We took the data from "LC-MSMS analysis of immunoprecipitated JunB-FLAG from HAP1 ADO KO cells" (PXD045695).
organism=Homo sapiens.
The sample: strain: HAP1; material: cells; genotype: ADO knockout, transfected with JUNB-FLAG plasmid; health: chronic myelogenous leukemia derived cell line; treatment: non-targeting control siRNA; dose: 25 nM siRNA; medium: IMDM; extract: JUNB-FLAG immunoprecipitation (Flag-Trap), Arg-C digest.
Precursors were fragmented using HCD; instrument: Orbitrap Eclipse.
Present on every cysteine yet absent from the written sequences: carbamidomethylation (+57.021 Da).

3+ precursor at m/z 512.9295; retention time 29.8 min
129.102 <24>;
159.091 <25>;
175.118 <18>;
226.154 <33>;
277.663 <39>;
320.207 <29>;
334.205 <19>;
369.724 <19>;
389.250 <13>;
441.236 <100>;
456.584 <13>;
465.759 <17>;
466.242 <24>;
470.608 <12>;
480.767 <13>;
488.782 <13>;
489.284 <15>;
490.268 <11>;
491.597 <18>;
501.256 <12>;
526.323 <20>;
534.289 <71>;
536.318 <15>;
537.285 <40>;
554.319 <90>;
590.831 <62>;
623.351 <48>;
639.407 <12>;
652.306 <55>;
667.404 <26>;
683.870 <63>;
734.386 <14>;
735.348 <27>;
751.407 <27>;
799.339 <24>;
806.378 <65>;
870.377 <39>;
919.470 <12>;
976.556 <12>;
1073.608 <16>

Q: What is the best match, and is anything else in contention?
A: RFHLIAM[Oxidation]DAYQR
Est. probability: 99%
Next best: none close

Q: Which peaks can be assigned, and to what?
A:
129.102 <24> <unassigned>;
159.091 <25> <unassigned>;
175.118 <18> <y1>;
226.154 <33> <unassigned>;
277.663 <39> <b4^2+>;
320.207 <29> <unassigned>;
334.205 <19> <b5^2+>;
369.724 <19> <b6^2+>;
389.250 <13> <unassigned>;
441.236 <100> <b3>;
456.584 <13> <unassigned>;
465.759 <17> <unassigned>;
466.242 <24> <y3>;
470.608 <12> <unassigned>;
480.767 <13> <unassigned>;
488.782 <13> <unassigned>;
489.284 <15> <unassigned>;
490.268 <11> <unassigned>;
491.597 <18> <parent-CH4SO^3+>;
501.256 <12> <unassigned>;
526.323 <20> <a4>;
534.289 <71> <unassigned>;
536.318 <15> <unassigned>;
537.285 <40> <unassigned>;
554.319 <90> <b4>;
590.831 <62> <unassigned>;
623.351 <48> <unassigned>;
639.407 <12> <a5>;
652.306 <55> <y5>;
667.404 <26> <b5>;
683.870 <63> <unassigned>;
734.386 <14> <unassigned>;
735.348 <27> <unassigned>;
751.407 <27> <unassigned>;
799.339 <24> <y6>;
806.378 <65> <y7-CH4SO>;
870.377 <39> <y7>;
919.470 <12> <unassigned>;
976.556 <12> <unassigned>;
1073.608 <16> <unassigned>
Likely interfering peptide: VLRENGKYIPKQSFLTR, 4+, precursor 513.05. Ions: 389.250 = y3, 536.318 = y4, 623.351 = y5, 751.407 = y6, 976.556 = y8, 1073.608 = b9